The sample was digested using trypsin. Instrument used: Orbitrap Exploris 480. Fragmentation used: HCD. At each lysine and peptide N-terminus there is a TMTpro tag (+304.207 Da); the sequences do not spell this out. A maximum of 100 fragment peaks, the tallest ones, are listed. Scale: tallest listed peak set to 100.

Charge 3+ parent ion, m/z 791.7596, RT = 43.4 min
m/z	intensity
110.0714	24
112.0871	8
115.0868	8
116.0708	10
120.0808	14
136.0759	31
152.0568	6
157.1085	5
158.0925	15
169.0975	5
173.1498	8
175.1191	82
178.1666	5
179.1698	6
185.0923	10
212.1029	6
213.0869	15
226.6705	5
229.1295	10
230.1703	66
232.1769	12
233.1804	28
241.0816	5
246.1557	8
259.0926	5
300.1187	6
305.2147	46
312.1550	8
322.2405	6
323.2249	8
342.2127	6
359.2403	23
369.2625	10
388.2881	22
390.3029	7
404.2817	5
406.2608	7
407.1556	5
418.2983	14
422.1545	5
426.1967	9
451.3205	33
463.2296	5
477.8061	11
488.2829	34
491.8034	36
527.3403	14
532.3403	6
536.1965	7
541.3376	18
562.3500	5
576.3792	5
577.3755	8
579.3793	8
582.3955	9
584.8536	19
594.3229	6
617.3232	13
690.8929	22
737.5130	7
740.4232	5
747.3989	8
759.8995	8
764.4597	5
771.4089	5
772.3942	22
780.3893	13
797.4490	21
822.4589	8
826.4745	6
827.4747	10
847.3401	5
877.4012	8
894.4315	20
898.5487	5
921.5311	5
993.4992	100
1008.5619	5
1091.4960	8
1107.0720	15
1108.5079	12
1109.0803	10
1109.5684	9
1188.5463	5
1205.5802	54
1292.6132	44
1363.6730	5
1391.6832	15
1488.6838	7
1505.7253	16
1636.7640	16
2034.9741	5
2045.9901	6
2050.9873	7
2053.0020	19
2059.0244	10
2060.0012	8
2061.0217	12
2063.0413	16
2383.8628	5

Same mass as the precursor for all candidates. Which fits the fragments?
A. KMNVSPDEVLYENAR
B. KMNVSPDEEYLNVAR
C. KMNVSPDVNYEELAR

Chosen: C (KMNVSPDVNYEELAR). b and y ions with a match: 15 for A, 15 for B and 21 for C.

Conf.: 0.99
Labelled peaks:
- y1, 175.12
- y2, 246.16
- y3, 359.24
- y4, 488.28
- y5, 617.32
- y6, 780.39
- y7, 894.43
- y8, 993.50
- y10, 1205.58
- y11, 1292.61
- y12, 1391.68
- y13, 1505.73
- y14, 1636.76
- b1, 737.51
- b1++, 369.26
- b3++, 491.80
- b4++, 541.34
- b5++, 584.85
- b7++, 690.89
- b8++, 740.42
- b9++, 797.45
- y1-H2O, 157.11
- y1-NH3, 158.09
- y2-NH3, 229.13
- y3-NH3, 342.21
- y7-NH3, 877.40
- y9-NH3, 1091.50
- y10-NH3, 1188.55
- y13-NH3, 1488.68
- int(SP), 185.09
- int(PD), 213.09
- int(EE-H2O), 241.08
- int(EE), 259.09
- int(SPD), 300.12
- int(PDV), 312.16
- int(NYE), 407.16
- int(YEE), 422.15
- int(PDVN), 426.20
- int(NYEE), 536.20
- immonium R-NH3, 112.09
- immonium Y, 136.08
- intact tag, 305.21